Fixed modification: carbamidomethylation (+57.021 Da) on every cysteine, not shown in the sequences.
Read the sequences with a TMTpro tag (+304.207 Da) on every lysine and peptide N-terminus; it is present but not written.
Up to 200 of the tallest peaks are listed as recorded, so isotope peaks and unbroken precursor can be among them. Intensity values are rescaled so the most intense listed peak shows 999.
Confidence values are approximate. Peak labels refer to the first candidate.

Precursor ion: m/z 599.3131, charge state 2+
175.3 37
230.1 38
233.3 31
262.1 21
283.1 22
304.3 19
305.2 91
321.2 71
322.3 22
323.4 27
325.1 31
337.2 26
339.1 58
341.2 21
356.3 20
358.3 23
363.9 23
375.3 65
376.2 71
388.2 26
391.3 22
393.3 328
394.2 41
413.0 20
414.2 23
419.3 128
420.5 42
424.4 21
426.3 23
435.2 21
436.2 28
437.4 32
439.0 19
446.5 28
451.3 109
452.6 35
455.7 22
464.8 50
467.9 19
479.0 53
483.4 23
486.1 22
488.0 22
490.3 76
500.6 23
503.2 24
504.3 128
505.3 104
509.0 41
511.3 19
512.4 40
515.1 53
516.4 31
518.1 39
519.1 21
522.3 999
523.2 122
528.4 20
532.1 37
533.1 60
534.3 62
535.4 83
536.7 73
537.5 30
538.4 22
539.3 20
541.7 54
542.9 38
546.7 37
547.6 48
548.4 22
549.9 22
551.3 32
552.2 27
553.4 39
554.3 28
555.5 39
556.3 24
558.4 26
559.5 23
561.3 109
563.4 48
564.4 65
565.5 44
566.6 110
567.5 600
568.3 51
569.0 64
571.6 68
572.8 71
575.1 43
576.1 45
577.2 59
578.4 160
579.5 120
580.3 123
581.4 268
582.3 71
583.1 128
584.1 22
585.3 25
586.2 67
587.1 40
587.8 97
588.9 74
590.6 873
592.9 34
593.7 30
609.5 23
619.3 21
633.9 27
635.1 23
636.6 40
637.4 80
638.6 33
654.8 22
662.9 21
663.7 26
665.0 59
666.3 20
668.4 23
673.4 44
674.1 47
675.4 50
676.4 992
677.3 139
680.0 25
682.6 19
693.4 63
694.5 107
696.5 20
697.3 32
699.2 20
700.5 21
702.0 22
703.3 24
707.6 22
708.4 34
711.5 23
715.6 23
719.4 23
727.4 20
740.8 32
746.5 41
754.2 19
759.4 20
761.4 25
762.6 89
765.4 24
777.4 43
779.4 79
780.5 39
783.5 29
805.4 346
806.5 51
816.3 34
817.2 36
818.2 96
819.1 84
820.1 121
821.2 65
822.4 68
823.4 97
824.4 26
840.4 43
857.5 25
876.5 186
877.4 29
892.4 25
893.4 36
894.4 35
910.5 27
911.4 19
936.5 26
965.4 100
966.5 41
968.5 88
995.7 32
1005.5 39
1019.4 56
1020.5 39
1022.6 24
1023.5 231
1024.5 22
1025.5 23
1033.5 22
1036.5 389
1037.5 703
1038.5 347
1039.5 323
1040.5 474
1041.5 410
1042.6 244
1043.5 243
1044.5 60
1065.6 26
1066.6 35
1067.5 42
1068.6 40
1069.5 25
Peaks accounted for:
ion	m/z
y1	175.3
y2-NH3	305.2
a1	391.3
y3	393.3
y3 M+1	394.2
b1	419.3
b2	490.3
y4-H2O	504.3
y4	522.3
y4 M+1	523.2
b3	561.3
precursor-H2O^2+	590.6
y5-H2O	619.3
y5	637.4
b4	676.4
b4 M+1	677.3
y6	708.4
y7-H2O	761.4
y7	779.4
y7 M+1	780.5
b5	805.4
b5 M+1	806.5
b6	876.5
b6 M+1	877.4
b7-H2O	1005.5
b7	1023.5
b7 M+1	1024.5
First choice: NAADEAFR [0.99]
Modified residues: only the fixed ones
Elemental formula: C45[13C]7H81N13[15N]2O17
Mass error: +0.5 ppm
Backbone bonds with an ion: 7 of 7
Protein match: Glycerol-3-phosphate acyltransferase 1, mitochondrial (Gpam, P97564)
Observed mass: 1196.612 Da
Order taken from the database: none

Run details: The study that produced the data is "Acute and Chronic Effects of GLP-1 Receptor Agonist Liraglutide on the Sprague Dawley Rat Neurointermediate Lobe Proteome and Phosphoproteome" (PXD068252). Sample: Rattus norvegicus. Recorded for this sample: material: neurointermediate lobe of pituitary; strain: Sprague Dawley; fraction: 12. The protein sample was treated with trypsin for digestion. Acquired on Orbitrap Fusion Lumos with CID. Expect fragment mass errors of up to 0.5 m/z.